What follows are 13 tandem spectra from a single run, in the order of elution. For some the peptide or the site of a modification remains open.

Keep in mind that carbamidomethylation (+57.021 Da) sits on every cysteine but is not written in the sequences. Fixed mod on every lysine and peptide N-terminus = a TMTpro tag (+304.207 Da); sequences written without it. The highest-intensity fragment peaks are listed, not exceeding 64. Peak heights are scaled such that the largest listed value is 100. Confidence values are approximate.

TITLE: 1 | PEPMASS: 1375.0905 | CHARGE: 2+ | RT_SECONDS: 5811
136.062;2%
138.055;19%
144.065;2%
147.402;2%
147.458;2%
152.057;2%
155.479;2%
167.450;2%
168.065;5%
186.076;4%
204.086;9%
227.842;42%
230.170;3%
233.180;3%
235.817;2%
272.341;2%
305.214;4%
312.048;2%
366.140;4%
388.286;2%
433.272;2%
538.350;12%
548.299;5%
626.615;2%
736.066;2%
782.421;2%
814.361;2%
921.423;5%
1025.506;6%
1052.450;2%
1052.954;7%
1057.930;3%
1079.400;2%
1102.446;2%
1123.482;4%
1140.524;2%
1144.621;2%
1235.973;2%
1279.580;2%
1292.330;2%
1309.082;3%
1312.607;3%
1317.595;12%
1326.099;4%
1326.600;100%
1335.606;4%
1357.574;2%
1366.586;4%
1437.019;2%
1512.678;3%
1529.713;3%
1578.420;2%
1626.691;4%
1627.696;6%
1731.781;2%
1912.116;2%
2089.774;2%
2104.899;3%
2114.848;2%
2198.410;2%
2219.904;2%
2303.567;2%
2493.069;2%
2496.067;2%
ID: QN(+0.98)GSNDSDRY(+79.97)SDNEEDSK, low
Interpreted peaks: 538.35 y2 | 1025.51 y6 | 1627.70 y10 isotope | 548.30 b2 | 921.42 b6 | 1366.59 prec-NH3(2+) | 1626.69 y10 | 305.21 cleaved tag | 1123.48 b8 | 1326.10 prec-H3PO4(2+) | 782.42 y4 | 433.27 b1 | 1140.52 y7 | 1279.58 b9

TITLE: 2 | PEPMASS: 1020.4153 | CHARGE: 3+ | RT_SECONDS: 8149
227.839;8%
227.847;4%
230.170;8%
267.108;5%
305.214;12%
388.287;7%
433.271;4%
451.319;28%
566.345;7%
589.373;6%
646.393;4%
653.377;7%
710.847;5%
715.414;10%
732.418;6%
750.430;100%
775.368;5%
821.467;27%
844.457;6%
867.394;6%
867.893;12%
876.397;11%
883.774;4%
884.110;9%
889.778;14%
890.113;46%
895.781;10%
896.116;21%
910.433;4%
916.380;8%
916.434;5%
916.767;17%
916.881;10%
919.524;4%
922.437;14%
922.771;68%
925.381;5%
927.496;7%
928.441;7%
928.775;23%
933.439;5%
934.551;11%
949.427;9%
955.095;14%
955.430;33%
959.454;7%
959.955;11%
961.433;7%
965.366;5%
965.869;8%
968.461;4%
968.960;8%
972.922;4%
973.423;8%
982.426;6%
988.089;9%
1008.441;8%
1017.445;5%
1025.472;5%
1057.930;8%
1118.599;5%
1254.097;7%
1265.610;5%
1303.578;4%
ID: QRGS(+79.97)ET(+79.97)GS(+79.97)ETHES(+79.97)DLAPSDK, low or QRGS(+79.97)ET(+79.97)GSET(+79.97)HES(+79.97)DLAPSDK, very low or QRGS(+79.97)ETGS(+79.97)ET(+79.97)HES(+79.97)DLAPSDK, very low or QRGS(+79.97)ET(+79.97)GS(+79.97)ET(+79.97)HESDLAPSDK, very low
These differ only in where the modification sits.
Interpreted peaks (best match): 750.43 y4 | 451.32 y1 | 821.47 y5 | 305.21 cleaved tag | 934.55 y6 | 715.41 b4-H3PO4 | 566.35 y2 | 653.38 y3 | 844.46 b5-H3PO4 | 589.37 b2 | 732.42 y4-H2O | 1025.47 b6-H3PO4 | 1118.60 y8-H3PO4 | 433.27 b1 | 646.39 b3

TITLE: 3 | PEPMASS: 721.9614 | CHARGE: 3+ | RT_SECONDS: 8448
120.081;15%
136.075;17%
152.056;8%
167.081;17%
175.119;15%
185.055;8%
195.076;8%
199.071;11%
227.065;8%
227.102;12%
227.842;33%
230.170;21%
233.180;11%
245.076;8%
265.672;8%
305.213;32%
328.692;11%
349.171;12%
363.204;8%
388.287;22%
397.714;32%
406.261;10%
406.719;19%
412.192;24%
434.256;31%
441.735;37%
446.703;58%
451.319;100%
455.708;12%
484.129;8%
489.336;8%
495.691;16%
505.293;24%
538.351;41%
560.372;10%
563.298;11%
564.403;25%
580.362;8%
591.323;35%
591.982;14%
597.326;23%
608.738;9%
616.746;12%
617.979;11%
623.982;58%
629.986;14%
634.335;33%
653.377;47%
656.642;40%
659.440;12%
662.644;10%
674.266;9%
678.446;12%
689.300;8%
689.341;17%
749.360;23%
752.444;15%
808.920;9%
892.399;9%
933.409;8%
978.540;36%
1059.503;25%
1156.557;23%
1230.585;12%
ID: S(+79.97)RS(+79.97)GS(+79.97)S(+79.97)PEVDSK, very high
Interpreted peaks: 451.32 y1 | 653.38 y3 | 538.35 y2 | 978.54 y6 | 305.21 cleaved tag | 752.44 y4 | 349.17 b3-H3PO4(2+) | 689.30 prec-H3PO4(3+) | 265.67 b2-H3PO4(2+)

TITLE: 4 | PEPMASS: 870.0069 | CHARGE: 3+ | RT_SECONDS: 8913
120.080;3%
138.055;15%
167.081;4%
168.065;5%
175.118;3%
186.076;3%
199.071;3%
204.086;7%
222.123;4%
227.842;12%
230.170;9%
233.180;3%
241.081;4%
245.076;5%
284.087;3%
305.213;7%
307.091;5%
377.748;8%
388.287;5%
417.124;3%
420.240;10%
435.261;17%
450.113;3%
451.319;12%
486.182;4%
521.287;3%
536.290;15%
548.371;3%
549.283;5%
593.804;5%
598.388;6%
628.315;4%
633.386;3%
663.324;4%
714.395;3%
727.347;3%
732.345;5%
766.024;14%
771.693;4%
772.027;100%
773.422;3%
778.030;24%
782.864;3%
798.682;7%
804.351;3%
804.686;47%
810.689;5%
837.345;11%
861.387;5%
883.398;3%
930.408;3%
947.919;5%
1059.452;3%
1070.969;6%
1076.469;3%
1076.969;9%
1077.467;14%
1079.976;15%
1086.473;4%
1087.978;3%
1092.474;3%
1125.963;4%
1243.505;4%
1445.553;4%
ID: DENS(+79.97)ES(+79.97)ES(+79.97)DSDDRFK, very high
Interpreted peaks: 435.26 y4(2+) | 536.29 y6(2+) | 451.32 y1 | 837.35 prec-H3PO4(3+) | 420.24 b1 | 377.75 y3(2+) | 305.21 cleaved tag | 598.39 y2 | 549.28 b2 | 861.39 b5-H3PO4 | 593.80 y7(2+) | 732.35 b4-H3PO4 | 628.32 y8-H3PO4(2+) | 663.32 b3 | 120.08 immonium F | 521.29 a2

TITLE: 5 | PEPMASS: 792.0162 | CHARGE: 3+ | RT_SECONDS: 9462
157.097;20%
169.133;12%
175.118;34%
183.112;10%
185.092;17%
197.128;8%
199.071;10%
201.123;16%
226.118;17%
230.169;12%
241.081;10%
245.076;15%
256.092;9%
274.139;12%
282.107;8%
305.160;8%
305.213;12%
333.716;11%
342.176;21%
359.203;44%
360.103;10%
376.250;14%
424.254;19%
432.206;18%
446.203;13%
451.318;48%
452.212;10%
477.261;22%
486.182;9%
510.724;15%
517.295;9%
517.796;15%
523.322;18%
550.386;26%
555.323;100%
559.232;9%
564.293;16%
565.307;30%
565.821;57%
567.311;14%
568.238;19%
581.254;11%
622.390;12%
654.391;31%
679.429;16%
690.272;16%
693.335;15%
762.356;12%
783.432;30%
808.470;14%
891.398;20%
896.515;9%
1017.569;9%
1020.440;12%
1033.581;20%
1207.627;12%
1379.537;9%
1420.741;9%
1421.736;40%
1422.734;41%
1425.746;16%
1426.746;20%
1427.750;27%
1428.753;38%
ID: GDSES(+79.97)EEDEDLEVPVPSR selected as M+1, very high
Interpreted peaks: 555.32 y5 | 359.20 y3 | 175.12 y1 | 654.39 y6 | 783.43 y7 | 477.26 b2 | 342.18 y3-NH3 | 891.40 b6-H3PO4 | 564.29 b3 | 693.34 b4 | 305.21 cleaved tag | 762.36 b5-H3PO4 | 1020.44 b7-H3PO4 | 360.10 int DED | 1379.54 b10-H3PO4 | 896.52 y8

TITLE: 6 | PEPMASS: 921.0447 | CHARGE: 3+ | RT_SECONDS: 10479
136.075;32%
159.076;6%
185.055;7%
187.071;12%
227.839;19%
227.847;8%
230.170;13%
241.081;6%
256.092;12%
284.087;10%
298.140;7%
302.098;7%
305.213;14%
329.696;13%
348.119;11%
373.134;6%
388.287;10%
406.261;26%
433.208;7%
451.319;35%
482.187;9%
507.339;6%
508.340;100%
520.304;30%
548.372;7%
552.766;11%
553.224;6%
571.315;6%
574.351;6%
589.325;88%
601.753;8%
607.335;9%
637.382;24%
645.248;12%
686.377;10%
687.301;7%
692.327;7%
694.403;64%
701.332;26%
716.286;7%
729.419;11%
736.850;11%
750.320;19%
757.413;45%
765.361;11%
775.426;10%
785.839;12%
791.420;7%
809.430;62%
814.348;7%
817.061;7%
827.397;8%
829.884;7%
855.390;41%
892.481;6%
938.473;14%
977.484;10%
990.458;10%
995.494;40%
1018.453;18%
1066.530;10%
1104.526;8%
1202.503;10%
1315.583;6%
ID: TNS(+79.97)PAYS(+79.97)DIS(+79.97)DAGEDGEGK, high
Interpreted peaks: 508.34 y2 | 589.33 b3-H3PO4 | 694.40 y4 | 809.43 y5 | 757.41 b5-H3PO4 | 855.39 b5 | 995.49 y7 | 451.32 y1 | 136.08 immonium Y | 520.30 b2 | 406.26 b1 | 637.38 y3 | 1018.45 b6 | 305.21 cleaved tag | 938.47 y6 | 187.07 int DA | 990.46 a6 | 1066.53 y8 | 284.09 int GED-H2O | 977.48 y7-H2O | 1202.50 b8-H3PO4 | 686.38 b4-H3PO4 | 827.40 a5 | 302.10 int GED | 687.30 b3 | 791.42 y5-H2O | 1315.58 b9-H3PO4 | 373.13 int DAGE | 159.08 int DA-CO

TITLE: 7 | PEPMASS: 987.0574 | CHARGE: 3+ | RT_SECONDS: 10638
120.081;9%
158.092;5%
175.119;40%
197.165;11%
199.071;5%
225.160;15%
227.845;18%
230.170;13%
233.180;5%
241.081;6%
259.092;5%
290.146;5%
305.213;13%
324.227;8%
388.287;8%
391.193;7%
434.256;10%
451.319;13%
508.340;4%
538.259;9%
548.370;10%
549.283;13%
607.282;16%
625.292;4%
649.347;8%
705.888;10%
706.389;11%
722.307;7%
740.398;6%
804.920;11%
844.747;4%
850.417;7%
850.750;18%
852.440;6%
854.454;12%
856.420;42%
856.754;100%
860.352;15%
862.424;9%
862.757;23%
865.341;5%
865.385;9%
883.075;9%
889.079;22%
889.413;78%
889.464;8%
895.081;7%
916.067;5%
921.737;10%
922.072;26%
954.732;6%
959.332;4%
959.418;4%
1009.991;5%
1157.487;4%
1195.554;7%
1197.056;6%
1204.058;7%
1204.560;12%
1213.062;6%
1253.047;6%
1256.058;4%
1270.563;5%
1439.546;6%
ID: EDSNDKIS(+79.97)EVS(+79.97)S(+79.97)DS(+79.97)FTDR, very high
Interpreted peaks: 175.12 y1 | 607.28 y5-H3PO4 | 305.21 cleaved tag | 549.28 b2 | 854.45 b10-H3PO4(2+) | 804.92 b9-H3PO4(2+) | 706.39 b7(2+) isotope | 705.89 b7(2+) | 434.26 b1 | 865.39 b5 | 120.08 immonium F | 538.26 y4 | 649.35 b6(2+) | 722.31 y6-H3PO4 | 391.19 y3 | 740.40 b8-H3PO4(2+) | 158.09 y1-NH3 | 290.15 y2

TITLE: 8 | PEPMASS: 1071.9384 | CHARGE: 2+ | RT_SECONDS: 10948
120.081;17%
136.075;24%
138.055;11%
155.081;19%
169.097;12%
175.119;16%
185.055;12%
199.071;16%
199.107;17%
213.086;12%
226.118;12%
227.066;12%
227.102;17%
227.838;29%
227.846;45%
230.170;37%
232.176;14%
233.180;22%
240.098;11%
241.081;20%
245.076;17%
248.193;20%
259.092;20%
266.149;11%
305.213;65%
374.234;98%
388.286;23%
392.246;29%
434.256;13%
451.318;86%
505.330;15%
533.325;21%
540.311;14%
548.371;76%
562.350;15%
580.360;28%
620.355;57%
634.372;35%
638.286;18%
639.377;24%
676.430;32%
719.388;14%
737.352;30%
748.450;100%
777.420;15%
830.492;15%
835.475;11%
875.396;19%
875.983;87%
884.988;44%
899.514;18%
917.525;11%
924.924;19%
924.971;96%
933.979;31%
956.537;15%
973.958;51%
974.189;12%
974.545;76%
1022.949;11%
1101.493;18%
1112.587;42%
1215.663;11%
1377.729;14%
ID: S(+79.97)PS(+79.97)VS(+79.97)S(+79.97)PEPAEK, high
Interpreted peaks: 748.45 y4 | 451.32 y1 | 974.55 y6 | 305.21 cleaved tag | 634.37 y3-NH3 | 737.35 b4-H3PO4 | 580.36 y2 | 638.29 b3-H3PO4 | 562.35 y2-H2O | 956.54 y6-H2O | 1022.95 prec-H3PO4(2+)

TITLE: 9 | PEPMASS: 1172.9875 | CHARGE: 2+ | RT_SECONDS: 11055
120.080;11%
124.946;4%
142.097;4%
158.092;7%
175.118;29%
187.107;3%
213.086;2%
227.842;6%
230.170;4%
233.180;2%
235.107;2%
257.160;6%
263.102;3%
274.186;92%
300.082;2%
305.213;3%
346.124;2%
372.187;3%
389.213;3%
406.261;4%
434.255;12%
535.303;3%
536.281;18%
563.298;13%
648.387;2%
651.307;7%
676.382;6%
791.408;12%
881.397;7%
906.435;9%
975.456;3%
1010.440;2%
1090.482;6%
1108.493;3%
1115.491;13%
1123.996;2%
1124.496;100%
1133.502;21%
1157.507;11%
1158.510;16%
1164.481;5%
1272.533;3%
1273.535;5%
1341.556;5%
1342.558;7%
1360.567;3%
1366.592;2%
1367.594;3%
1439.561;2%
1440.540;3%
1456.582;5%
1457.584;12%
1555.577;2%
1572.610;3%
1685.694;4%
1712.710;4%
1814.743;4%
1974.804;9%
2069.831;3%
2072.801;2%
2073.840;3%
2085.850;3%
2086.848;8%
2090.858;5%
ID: EELDDS(+79.97)DFETEDFDVR, very high
Interpreted peaks: 274.19 y2 | 175.12 y1 | 536.28 y4 | 1158.51 y9 isotope | 563.30 b2 | 434.26 b1 | 791.41 b4 | 1157.51 y9 | 120.08 immonium F | 906.44 b5 | 158.09 y1-NH3 | 881.40 y7 | 1342.56 y11-H3PO4 isotope | 651.31 y5 | 257.16 y2-NH3 | 676.38 b3 | 1090.48 b7-H3PO4 | 1456.58 y12-H3PO4 | 1341.56 y11-H3PO4 | 406.26 a1 | 305.21 cleaved tag | 1367.59 b9-H3PO4 isotope | 535.30 a2 | 389.21 y3 | 372.19 y3-NH3 | 975.46 b6-H3PO4 | 1272.53 y10 | 263.10 int DF | 235.11 int DF-CO | 1124.00 prec-H3PO4(2+) | 1010.44 y8 | 1366.59 b9-H3PO4 | 648.39 a3 | 346.12 int TED

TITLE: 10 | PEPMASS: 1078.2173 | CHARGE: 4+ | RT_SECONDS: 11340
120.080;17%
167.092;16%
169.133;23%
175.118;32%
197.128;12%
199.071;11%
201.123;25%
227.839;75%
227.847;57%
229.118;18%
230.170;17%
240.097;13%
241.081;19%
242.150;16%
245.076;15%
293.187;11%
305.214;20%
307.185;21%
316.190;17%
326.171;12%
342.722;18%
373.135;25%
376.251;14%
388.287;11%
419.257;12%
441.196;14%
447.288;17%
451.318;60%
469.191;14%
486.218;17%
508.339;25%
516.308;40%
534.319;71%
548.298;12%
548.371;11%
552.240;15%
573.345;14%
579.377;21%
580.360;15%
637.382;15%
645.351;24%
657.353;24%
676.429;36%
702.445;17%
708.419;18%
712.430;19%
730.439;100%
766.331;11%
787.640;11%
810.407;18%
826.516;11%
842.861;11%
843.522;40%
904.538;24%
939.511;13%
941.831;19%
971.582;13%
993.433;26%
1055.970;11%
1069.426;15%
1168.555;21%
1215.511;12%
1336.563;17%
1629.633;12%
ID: AASPVLQEDIDIEGVQS(+79.97)EGQDN(+0.98)GAEDS(+79.97)GDTEDELRR, moderate
Interpreted peaks: 730.44 b5 | 534.32 b3 | 516.31 b3-H2O | 843.52 b6 | 175.12 y1 | 373.14 int QED | 305.21 cleaved tag | 712.43 b5-H2O | 486.22 int LQED | 702.45 a5 | 447.29 b2 | 376.25 b1 | 573.35 y4 | 971.58 b7 | 1629.63 y14 | 766.33 y14-H3PO4(2+)

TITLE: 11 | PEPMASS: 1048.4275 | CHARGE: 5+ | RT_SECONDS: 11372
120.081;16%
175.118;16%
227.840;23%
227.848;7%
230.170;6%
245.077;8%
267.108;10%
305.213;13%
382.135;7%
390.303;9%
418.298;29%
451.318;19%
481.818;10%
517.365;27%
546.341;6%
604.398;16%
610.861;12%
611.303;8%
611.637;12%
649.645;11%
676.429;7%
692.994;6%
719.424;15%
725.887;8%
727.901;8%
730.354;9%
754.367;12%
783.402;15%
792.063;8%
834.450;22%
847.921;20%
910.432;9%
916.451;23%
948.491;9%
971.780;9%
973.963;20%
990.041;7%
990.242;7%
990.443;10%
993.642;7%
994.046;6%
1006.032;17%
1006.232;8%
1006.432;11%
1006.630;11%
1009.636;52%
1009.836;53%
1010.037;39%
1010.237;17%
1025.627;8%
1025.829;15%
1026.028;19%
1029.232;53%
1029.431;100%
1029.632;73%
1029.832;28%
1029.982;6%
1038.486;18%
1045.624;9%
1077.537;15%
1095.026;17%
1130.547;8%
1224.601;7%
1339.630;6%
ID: LVSNDNEFDS(+79.97)DEDEHS(+79.97)DS(+79.97)GNDLALEDHEDDDEEELLKR, very low
Interpreted peaks: 418.30 b1 | 517.37 b2 | 916.45 y12(2+) | 973.96 y13(2+) | 847.92 y11(2+) | 1038.49 y14(2+) | 1095.03 y15(2+) | 120.08 immonium F | 175.12 y1 | 604.40 b3 | 783.40 y10(2+) | 305.21 cleaved tag | 611.64 y12(3+) isotope | 610.86 y7(2+) | 649.65 y13(3+) | 481.82 y5(2+) | 390.30 a1 | 730.35 y15(3+) | 725.89 y9(2+) | 1130.55 y16(2+) | 611.30 y12(3+) | 382.14 int DEH | 546.34 y6(2+)

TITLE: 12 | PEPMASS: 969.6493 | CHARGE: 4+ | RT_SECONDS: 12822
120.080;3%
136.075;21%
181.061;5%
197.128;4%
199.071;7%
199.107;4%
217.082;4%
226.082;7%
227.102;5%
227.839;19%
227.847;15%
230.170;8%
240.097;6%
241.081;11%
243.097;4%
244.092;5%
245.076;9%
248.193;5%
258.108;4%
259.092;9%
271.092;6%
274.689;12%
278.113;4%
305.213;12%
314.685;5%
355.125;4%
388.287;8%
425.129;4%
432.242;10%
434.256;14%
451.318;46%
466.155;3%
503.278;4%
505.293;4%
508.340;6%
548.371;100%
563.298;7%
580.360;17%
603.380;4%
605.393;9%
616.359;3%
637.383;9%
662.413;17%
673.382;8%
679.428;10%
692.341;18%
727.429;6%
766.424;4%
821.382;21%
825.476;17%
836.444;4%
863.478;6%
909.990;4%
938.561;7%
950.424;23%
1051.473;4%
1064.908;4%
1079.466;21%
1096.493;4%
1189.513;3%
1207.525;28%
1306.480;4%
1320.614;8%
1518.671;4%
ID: EEEEEEQIS(+79.97)ES(+79.97)ES(+79.97)EDEENEIIYNPK, high
Interpreted peaks: 548.37 y2 | 451.32 y1 | 1207.53 b7 | 950.42 b5 | 136.08 immonium Y | 821.38 b4 | 1079.47 b6 | 692.34 b3 | 662.41 y3 | 825.48 y4 | 434.26 b1 | 305.21 cleaved tag | 274.69 y2(2+) | 241.08 int EE-H2O | 259.09 int EE | 245.08 int ED | 1320.61 b8 | 563.30 b2 | 938.56 y5 | 226.08 int EN-H2O | 240.10 int EQ-H2O | 244.09 int EN | 278.11 int YN | 1518.67 b10-H3PO4 | 1051.47 a6 | 258.11 int EQ | 217.08 int ED-CO | 1189.51 b7-H2O

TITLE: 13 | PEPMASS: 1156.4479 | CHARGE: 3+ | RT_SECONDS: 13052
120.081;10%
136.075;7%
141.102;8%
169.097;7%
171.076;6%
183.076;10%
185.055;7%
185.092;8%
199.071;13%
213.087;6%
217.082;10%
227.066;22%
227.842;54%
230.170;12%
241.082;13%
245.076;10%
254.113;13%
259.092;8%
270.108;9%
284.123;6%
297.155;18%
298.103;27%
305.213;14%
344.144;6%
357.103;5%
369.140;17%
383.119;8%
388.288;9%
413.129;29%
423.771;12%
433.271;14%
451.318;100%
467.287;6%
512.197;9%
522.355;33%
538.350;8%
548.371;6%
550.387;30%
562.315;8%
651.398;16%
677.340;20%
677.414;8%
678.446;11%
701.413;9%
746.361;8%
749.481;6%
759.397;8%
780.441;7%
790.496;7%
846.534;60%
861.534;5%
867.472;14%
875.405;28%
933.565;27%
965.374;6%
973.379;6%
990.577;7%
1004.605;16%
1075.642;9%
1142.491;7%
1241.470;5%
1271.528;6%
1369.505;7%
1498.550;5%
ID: QEDS(+79.97)ES(+79.97)S(+79.97)EEES(+79.97)DSEEAAASPAQVK, very low or QEDS(+79.97)ES(+79.97)S(+79.97)EEESDS(+79.97)EEAAASPAQVK, very low or QEDS(+79.97)ES(+79.97)SEEES(+79.97)DS(+79.97)EEAAASPAQVK, very low or QEDS(+79.97)ESS(+79.97)EEES(+79.97)DS(+79.97)EEAAASPAQVK, very low
These differ only in where the modification sits.
Interpreted peaks (best match): 451.32 y1 | 846.53 y5 | 550.39 y2 | 875.41 b5-H3PO4 | 933.57 y6 | 677.34 b3 | 297.16 int PAQ | 1004.61 y7 | 433.27 b1 | 305.21 cleaved tag | 423.77 y5(2+) | 678.45 y3 | 1075.64 y8 | 746.36 b4-H3PO4 | 562.32 b2 | 749.48 y4 | 973.38 b5 | 467.29 y6(2+)

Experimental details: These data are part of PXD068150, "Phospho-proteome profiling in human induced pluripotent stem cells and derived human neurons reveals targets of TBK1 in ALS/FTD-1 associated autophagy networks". Species sampled: Homo sapiens. Conditions of this sample: method: TMTpro 18-plex, Orbitrap HCD MS2. The proteins underwent trypsin digestion. Fragmentation was done with HCD.